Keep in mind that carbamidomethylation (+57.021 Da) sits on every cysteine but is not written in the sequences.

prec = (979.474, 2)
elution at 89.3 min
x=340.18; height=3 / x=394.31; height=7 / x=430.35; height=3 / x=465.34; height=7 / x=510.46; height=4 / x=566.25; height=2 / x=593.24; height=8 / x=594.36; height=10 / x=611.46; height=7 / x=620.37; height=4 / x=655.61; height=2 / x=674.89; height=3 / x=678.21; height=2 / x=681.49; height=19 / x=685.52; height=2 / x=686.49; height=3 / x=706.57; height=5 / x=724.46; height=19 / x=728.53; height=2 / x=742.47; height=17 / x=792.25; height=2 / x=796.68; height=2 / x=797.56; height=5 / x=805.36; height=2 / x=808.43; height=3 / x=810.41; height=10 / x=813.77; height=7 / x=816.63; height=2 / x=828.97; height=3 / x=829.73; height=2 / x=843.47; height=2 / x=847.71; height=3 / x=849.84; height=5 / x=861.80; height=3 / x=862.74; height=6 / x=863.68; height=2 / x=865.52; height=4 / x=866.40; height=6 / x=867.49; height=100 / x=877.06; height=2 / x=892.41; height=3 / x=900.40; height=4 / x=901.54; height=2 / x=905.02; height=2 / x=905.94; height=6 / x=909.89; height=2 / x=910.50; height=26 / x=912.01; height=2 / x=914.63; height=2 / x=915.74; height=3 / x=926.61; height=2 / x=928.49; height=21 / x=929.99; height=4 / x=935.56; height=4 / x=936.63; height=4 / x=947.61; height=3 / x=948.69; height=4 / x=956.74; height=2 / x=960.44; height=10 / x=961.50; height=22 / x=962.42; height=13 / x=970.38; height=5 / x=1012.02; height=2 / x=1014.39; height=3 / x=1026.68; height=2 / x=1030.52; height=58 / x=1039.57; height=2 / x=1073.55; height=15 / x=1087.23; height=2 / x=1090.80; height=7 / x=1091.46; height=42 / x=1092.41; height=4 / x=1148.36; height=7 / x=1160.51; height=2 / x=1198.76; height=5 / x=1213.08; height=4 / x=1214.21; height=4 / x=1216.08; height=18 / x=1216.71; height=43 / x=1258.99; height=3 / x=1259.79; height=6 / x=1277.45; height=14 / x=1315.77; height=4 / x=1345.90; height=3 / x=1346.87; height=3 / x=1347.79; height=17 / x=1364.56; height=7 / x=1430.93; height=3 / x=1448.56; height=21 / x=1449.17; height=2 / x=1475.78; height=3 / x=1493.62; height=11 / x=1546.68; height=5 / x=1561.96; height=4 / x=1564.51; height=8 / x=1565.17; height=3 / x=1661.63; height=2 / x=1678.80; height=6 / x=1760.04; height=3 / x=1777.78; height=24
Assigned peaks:
  394.31 y3
  465.34 y4
  594.36 y5
  681.49 y6
  810.41 y7
  867.49 y8
  1014.39 y9
  1216.71 y10
  1347.79 y11
  1448.56 y12
  510.46 b5
  611.46 b6
  742.47 b7
  1091.46 b9
  1277.45 b11
  1364.56 b12
  1493.62 b13
  1678.80 b15
  1777.78 b16
  593.24 b6-H2O
  724.46 b7-H2O
  1073.55 b9-H2O
  1475.78 b13-H2O
  1546.68 b14-H2O
  1661.63 b15-NH3
  1092.41 b9+i
Candidates:
* GPELLTMW(+15.99)FGESEANVR(+6.02), 95%
Monoisotopic mass: 1956.9347 Da | Share of listed intensity explained: 52% | Bonds covered: 12 of 16 | From protein: Transitional endoplasmic reticulum ATPase (Vcp, Q01853) | Residues: 544-560 | Order not fixed by the main ion series: G1-L5

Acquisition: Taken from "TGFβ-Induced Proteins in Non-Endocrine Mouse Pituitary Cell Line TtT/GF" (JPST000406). Sample from Mus musculus. Experimental condition: strain: TtT/GF; material: cultured cells; silac mix: vehicle (light) and SB431542 TGFβ receptor I inhibitor (heavy); fraction: fraction 4. The proteins had been digested by trypsin. Measured on LTQ Orbitrap. Fragment masses are of low resolution, good to about 0.5 m/z.